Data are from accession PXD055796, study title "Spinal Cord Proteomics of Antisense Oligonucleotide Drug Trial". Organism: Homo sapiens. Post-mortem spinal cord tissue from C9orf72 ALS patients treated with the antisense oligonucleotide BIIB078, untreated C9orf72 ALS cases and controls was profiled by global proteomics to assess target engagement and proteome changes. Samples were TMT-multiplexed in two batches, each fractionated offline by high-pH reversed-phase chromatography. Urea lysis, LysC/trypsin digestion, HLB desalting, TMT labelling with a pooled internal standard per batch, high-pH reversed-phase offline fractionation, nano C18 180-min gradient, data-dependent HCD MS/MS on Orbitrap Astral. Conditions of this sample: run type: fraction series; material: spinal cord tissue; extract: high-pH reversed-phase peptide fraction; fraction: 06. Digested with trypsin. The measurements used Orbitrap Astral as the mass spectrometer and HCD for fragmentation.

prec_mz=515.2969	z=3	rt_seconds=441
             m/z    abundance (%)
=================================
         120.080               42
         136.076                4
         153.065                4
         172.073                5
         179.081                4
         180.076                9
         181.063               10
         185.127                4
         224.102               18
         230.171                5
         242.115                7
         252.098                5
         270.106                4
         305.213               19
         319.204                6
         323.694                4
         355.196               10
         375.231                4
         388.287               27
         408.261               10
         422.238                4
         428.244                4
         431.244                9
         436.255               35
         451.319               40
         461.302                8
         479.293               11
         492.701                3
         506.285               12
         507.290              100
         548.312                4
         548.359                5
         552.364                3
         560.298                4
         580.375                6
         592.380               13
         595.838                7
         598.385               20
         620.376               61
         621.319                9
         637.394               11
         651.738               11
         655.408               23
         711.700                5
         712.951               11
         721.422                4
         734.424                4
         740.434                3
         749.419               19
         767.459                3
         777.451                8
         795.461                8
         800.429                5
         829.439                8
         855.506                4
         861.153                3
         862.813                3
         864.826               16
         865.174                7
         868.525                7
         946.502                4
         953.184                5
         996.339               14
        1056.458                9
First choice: [+304.2071]-MAIES[-18.0106]AGFK[+304.2071] (highly likely, 90%)
Molecular formula: C58[13C]14H116N12[15N]4O18S
Cleavages seen: 7 of 8
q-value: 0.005
Residues whose order the peaks leave open: S5-A6
Assigned peaks:
451.319: y1
598.385: y2
655.408: y3
795.461: y5
436.255: b1
507.290: b2
620.376: b3
749.419: b4
946.502: b7
580.375: y2-H2O
637.394: y3-H2O
777.451: y5-H2O
800.429: b5-H2O
408.261: a1
479.293: a2
592.380: a3
721.422: a4
185.127: int(AI)
252.098: int(ES[-18.0106]A-H2O)
270.106: int(ES[-18.0106]A)
120.080: Imm-F
305.213: whole tag